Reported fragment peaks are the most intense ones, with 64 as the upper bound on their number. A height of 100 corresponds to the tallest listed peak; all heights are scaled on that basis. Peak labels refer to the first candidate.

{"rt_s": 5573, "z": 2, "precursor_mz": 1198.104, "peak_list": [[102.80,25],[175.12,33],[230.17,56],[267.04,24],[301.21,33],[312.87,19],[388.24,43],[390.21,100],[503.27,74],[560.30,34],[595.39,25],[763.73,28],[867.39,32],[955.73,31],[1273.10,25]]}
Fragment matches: 175.12 (y1), 390.21 (y3), 301.21 (b1), 388.24 (b2), 503.27 (b3), 560.30 (b4), 867.39 (b6), 230.17 (intact tag)
Best candidate: (+229.16)-ASDGFC(+57.02)IAQNIELIEDSQR
Confidence: strong, 90%
Alternatives: none found
Modified residues: a TMT 6/10/11-plex tag on the N-terminus and carbamidomethylation on C6
Chemical formula: C98[13C]4H164N27[15N]O36S
Calculated mass: 2394.1688 Da
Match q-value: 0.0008
Neutral mass: 2394.193 Da

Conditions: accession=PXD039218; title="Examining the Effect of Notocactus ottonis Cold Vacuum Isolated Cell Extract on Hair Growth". Recorded for this sample: organism: Mus musculus; material: skin; treatment: vehicle (propylene glycol, ethanol, water); time: 1 week; fraction: 4. Peptides were produced with trypsin as the protease. Data were collected with HCD fragmentation on Q Exactive.